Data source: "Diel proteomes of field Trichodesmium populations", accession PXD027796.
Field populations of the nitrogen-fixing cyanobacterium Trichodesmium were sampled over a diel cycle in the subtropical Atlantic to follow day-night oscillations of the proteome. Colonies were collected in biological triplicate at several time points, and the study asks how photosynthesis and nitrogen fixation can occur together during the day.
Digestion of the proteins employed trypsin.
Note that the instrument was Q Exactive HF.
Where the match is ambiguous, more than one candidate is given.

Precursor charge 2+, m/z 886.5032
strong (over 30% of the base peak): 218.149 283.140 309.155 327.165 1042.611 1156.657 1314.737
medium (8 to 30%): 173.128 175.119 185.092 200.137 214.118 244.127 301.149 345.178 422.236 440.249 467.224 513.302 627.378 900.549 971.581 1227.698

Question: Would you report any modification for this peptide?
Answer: None.

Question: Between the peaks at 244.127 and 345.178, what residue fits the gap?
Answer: The gap comes to 101.051. The residue that fits is threonine (T), residue mass 101.048.

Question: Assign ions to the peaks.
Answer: {"200.137": "y2-H2O", "218.149": "y2", "244.127": "b3", "327.165": "b4-H2O", "345.178": "b4", "440.249": "b5-H2O", "513.302": "y11-NH3²⁺", "900.549": "y9", "971.581": "y10", "1042.611": "y11", "1156.657": "y12", "1227.698": "y13", "1314.737": "y14"}

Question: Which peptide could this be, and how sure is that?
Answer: AATTISANAAGIVKDAVAK
Confidence: almost certain

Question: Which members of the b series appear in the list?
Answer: b3 and b4.

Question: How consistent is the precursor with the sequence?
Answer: m/z (calc) = 886.4993; error = +4.4 ppm.

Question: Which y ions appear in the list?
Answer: y2, y9, y10, y11, y12, y13 and y14.